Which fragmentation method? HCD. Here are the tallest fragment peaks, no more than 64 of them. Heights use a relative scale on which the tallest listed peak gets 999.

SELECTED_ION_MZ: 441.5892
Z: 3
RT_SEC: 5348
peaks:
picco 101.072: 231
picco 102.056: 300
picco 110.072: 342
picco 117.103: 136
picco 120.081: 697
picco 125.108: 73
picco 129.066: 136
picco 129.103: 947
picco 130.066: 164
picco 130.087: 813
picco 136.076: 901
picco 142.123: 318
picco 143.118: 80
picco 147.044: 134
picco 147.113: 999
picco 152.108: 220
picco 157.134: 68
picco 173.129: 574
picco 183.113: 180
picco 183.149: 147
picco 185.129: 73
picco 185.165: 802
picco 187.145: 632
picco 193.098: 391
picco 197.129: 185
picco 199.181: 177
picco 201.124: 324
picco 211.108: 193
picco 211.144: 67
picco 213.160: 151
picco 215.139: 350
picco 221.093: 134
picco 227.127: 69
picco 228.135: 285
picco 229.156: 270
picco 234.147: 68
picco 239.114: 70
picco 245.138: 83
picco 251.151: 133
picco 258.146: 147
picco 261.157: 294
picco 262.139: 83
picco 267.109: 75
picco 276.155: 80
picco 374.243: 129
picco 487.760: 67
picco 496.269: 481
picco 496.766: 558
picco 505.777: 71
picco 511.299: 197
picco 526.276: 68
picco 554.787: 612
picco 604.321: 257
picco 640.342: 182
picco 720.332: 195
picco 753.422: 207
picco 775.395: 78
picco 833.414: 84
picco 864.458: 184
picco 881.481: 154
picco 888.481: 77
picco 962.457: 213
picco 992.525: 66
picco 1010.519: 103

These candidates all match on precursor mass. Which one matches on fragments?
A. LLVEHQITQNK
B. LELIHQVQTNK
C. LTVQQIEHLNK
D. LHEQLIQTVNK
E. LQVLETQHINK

C. How many b and y ions does each candidate match? 2 for A, 2 for B, 8 for C, 3 for D and 4 for E.

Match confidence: 0.99
Interpreted peaks:
147.113	y1+
129.103	y1-H2O+
130.087	y1-NH3+
187.145	a2+
496.766	y8-NH3++
496.269	y8-H2O++
215.139	b2+
110.072	immonium H
102.056	immonium E
261.157	y2+
101.072	immonium Q
753.422	y6+
511.299	y4+
197.129	b2-H2O+
864.458	y7-NH3+
640.342	y5+
881.481	y7+
374.243	y3+
992.525	y8-NH3+